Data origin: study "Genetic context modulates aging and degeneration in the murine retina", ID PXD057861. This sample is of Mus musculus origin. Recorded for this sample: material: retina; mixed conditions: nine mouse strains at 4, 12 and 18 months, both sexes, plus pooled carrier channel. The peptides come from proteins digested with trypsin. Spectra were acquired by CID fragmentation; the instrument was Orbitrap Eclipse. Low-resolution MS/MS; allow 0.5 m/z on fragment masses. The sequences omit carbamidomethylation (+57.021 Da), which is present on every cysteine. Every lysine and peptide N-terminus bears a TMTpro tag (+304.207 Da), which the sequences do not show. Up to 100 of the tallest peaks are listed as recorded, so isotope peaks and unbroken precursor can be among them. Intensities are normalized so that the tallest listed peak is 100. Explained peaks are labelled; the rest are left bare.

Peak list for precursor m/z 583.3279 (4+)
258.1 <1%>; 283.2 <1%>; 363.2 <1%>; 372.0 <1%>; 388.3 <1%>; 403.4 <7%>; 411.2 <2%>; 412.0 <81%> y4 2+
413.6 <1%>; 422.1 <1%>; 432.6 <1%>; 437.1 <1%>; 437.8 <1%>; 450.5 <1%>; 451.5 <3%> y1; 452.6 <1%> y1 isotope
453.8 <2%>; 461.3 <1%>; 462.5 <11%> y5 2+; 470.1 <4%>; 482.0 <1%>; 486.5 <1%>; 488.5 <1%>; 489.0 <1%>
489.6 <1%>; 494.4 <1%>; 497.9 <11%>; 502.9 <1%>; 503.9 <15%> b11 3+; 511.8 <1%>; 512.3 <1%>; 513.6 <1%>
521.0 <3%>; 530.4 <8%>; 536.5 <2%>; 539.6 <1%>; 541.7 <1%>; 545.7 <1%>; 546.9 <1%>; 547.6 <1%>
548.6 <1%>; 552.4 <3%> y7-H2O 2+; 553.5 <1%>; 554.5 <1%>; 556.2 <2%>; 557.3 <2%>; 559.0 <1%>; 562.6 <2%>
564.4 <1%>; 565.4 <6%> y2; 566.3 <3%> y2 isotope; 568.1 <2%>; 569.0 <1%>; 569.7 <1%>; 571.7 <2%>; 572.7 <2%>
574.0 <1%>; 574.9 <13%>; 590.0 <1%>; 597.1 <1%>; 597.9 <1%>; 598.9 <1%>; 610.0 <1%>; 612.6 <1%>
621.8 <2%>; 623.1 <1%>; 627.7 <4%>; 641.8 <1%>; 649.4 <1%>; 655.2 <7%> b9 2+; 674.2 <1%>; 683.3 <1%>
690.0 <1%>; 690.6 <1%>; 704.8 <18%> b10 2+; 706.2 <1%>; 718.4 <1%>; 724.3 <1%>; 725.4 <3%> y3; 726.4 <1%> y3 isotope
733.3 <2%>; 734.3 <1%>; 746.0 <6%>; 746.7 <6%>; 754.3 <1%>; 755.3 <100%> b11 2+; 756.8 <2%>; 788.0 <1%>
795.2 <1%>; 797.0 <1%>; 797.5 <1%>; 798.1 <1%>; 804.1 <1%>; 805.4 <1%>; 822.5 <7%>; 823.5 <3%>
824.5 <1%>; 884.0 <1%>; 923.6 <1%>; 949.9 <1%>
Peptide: RELHGQSPVVTPCNK
Confidence: high, 99%
PTMs: only the fixed ones; Chemical formula: C88[13C]14H170N26[15N]4O29S; Monoisotopic mass: 2329.2822 Da; Intensity explained: 64%; Residues the ladder does not order: R1-V9